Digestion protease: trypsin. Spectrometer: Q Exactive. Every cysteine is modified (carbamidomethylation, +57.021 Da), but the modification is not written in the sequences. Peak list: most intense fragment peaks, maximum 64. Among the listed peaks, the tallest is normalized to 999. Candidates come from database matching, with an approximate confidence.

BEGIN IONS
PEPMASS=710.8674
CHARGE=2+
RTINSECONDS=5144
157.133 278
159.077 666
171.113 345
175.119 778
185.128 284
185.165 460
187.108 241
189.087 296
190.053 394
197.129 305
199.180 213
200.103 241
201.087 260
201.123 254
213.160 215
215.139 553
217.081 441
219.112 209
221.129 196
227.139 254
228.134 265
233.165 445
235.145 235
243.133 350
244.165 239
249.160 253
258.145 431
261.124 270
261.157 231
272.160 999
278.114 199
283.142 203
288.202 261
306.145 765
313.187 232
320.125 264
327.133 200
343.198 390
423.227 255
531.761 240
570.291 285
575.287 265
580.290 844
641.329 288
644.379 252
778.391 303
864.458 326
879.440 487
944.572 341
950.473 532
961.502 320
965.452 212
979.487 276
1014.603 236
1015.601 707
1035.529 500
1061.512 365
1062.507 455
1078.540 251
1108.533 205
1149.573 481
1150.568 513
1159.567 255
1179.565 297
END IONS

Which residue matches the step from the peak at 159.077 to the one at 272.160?
The residue matching the gap of 113.083 is leucine or isoleucine (L/I), residue mass 113.084.

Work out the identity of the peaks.
  159.077 b2
  244.165 a3
  258.145 y2-H2O
  272.160 b3
  313.187 int LAQ
  343.198 b4
  423.227 y3
  570.291 y4
  575.287 y10²⁺
  641.329 y5
  778.391 y6
  879.440 y7
  950.473 y8
  1061.512 y9-NH3
  1062.507 y9-NH3 13C
  1078.540 y9
  1149.573 y10
  1150.568 y10 13C

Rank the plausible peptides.
SALAQATHAFFQ[Deamidated]K, 98%

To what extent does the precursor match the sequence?
The theoretical value, m/z 710.8646, yields a relative error of +3.9 ppm.

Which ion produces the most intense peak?
For m/z 272.160, the assignment is b3: the first 3 residues (SAL), charge 1+.

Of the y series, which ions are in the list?
y3, y4, y5, y6, y7, y8, y9 and y10.